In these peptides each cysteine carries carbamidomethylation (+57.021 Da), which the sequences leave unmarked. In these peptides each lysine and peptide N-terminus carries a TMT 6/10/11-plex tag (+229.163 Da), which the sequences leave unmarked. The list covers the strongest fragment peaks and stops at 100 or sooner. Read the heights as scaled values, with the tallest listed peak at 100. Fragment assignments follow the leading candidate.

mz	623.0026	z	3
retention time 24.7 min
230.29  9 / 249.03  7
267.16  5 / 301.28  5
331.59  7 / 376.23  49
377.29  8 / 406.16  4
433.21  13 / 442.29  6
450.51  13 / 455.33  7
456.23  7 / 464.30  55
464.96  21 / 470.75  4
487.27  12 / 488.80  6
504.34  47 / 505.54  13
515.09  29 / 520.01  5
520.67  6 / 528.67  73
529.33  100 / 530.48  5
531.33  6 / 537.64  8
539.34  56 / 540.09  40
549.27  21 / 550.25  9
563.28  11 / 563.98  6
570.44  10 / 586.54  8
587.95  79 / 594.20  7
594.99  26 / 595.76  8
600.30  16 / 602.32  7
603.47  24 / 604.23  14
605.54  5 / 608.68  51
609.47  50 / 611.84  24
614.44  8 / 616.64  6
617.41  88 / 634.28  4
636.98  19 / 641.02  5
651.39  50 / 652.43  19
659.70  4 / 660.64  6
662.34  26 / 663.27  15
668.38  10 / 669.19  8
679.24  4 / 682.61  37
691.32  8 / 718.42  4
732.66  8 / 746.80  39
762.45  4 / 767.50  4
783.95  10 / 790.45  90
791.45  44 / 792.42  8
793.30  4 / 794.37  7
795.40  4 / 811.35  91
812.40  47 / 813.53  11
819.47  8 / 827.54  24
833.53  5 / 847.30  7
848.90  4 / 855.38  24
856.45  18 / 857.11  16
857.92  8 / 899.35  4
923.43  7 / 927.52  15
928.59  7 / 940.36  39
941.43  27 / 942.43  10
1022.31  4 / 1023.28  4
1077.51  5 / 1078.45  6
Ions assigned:
  301.28 b1
  376.23 y1
  377.29 y1 iso1
  464.30 b6(2+)
  470.75 y5(2+)
  487.27 y2-NH3
  504.34 y2
  528.67 b7(2+)
  539.34 y6(2+)
  549.27 b3
  550.25 b3 iso1
  603.47 y7(2+)
  608.68 b8(2+)
  651.39 y3
  652.43 y3 iso1
  662.34 b4
  682.61 b9(2+)
  746.80 b10(2+)
  783.95 y10(2+)
  790.45 b5
  791.45 b5 iso1
  794.37 y4-NH3
  795.40 y4-NH3 iso1
  811.35 y4
  812.40 y4 iso1
  923.43 y5-NH3
  927.52 b6
  928.59 b6 iso1
  940.36 y5
  941.43 y5 iso1
  1077.51 y6
Assignment: ATFIQHECFQK - 99%
PTMs: only the fixed ones
Elemental formula: C79[13C]8H133N19[15N]2O22S
Theoretical neutral mass: 1865.9864 Da
Mass error: -0.2 ppm
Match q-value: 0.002
Protein's organism: Homo sapiens
Observed mass: 1865.986 Da
Order taken from the database: T2-F3

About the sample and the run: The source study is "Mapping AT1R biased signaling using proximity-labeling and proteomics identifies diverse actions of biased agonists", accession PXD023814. Biological source: Homo sapiens. The digesting enzyme was trypsin. Fragment ions were generated by CID. Fragment tolerance: 0.5 m/z.